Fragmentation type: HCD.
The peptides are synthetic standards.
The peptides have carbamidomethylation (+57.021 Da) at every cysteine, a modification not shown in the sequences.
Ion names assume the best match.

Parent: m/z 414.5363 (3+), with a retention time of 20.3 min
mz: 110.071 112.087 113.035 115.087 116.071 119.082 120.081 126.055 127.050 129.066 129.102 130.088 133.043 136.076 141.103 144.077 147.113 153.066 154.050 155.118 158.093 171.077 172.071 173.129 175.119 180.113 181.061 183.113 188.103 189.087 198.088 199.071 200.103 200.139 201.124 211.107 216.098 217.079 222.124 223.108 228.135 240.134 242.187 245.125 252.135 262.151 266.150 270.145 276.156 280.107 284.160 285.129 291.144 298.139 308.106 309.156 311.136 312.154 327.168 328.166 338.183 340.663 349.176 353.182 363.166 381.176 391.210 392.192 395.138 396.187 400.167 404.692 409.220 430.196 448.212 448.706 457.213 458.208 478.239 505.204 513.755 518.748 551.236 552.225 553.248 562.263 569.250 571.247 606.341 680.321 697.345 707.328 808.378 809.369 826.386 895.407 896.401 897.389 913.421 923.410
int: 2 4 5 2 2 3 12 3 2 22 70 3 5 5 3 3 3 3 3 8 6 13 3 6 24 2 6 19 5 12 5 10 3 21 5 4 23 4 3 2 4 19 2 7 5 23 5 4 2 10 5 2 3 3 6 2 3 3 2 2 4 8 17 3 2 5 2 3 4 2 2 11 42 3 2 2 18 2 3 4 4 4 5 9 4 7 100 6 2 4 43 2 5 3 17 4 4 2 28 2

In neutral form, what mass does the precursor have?
Applying (m/z − 1.00728) × 3 yields 1240.587 Da.

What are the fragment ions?
569.250 -> y4+; 697.345 -> y5+; 409.220 -> y3+; 913.421 -> y7+; 175.119 -> y1+; 216.098 -> b2+; 262.151 -> y2+; 200.139 -> NL-CO internal; 183.113 -> LS-H2O internal; 457.213 -> y7++; 349.176 -> y5++; 826.386 -> y6+; 120.081 -> imm. F; 404.692 -> y6-H2O++; 199.071 -> b2-NH3+; 552.225 -> y4-NH3+; 340.663 -> y5-NH3++; 562.263 -> y9-NH3++; 245.125 -> y2-NH3+; 158.093 -> y1-NH3+; 173.129 -> LS-CO internal; 308.106 -> CF internal; 133.043 -> imm. C(cam); 198.088 -> b2-H2O+; 201.124 -> LS internal; 188.103 -> a2+; 551.236 -> y4-H2O+; 808.378 -> y6-H2O+; 680.321 -> y5-NH3+; 896.401 -> y7-NH3+; 112.087 -> imm. R-NH3; 228.135 -> NL internal; 513.755 -> y8++; 505.204 -> SEKC internal; 895.407 -> y7-H2O+; 395.138 -> CFS internal; 392.192 -> y3-NH3+; 809.369 -> y6-NH3+; 312.154 -> b3-NH3+; 285.129 -> y4++; 391.210 -> y3-H2O+; 448.212 -> y7-H2O++

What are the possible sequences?
TNLSEKCFSR
Assignment confidence: very high, 99%

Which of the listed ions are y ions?
y1, y2, y3, y4, y5, y6, y7 and y8.

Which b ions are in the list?
b2.

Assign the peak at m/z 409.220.
The peak at m/z 409.220 belongs to y3+, i.e. the last 3 residues (FSR), charge 1+.